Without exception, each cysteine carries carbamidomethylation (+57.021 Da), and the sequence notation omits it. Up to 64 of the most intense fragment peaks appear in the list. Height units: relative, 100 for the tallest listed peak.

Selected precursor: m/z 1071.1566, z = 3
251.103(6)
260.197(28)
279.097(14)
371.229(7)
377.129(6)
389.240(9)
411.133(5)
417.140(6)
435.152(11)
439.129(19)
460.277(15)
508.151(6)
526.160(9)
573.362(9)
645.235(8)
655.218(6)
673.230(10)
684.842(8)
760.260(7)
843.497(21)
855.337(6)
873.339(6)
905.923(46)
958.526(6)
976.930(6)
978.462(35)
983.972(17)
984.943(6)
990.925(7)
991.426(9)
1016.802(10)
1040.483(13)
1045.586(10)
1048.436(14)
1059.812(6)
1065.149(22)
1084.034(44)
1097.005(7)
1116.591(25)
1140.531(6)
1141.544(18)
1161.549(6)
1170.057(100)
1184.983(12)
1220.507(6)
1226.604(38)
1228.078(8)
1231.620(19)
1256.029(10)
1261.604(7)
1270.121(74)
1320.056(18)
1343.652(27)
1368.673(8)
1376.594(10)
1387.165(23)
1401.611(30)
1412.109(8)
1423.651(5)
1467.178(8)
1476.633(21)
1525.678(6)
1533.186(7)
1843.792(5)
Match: YDCSFSLGDSLRPGCQHDASDAAQLAELK (prob. 0.99)
Modified residues: only the fixed ones
Calculated mass: 3210.4346 Da
Precursor mass error: +4.2 ppm
Intensity explained: 90%
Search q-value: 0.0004
Observed mass: 3210.448 Da
Order not fixed by the main ion series: S10-L11, P13-Q16, A19-S20
Assignments:
* 260.197 = y2
* 389.240 = y3
* 460.277 = y4
* 573.362 = y5
* 843.497 = y8
* 958.526 = y9
* 1116.591 = y11
* 1231.620 = y12
* 1368.673 = y13
* 684.842 = y13^2
* 905.923 = y17^2
* 983.972 = y18^2
* 1084.034 = y20^2
* 1141.544 = y21^2
* 1170.057 = y22^2
* 1226.604 = y23^2
* 1270.121 = y24^2
* 1343.652 = y25^2
* 1387.165 = y26^2
* 1467.178 = y27^2
* 978.462 = y27^3
* 1016.802 = y28^3
* 279.097 = b2
* 439.129 = b3
* 526.160 = b4
* 673.230 = b5
* 760.260 = b6
* 873.339 = b7
* 1401.611 = b12
* 1843.792 = b16
* 990.925 = b17^2
* 1048.436 = b18^2
* 1184.983 = b21^2
* 1220.507 = b22^2
* 1256.029 = b23^2
* 1320.056 = b24^2
* 1376.594 = b25^2
* 1412.109 = b26^2
* 1476.633 = b27^2
* 1533.186 = b28^2
* 371.229 = y3-H2O
* 1161.549 = y22-NH3^2
* 1261.604 = y24-NH3^2
* 508.151 = b4-H2O
* 655.218 = b5-H2O
* 855.337 = b7-H2O
* 251.103 = a2
* 411.133 = a3
* 645.235 = a5
* 1065.149 = p-H2O^3
* 991.426 = b17^2+i

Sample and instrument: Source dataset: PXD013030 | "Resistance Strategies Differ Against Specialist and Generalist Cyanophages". Conditions of this sample: organism: Synechococcus; treatment: cyanophage infection. Digestion enzyme: trypsin. These are HCD spectra acquired on Q Exactive.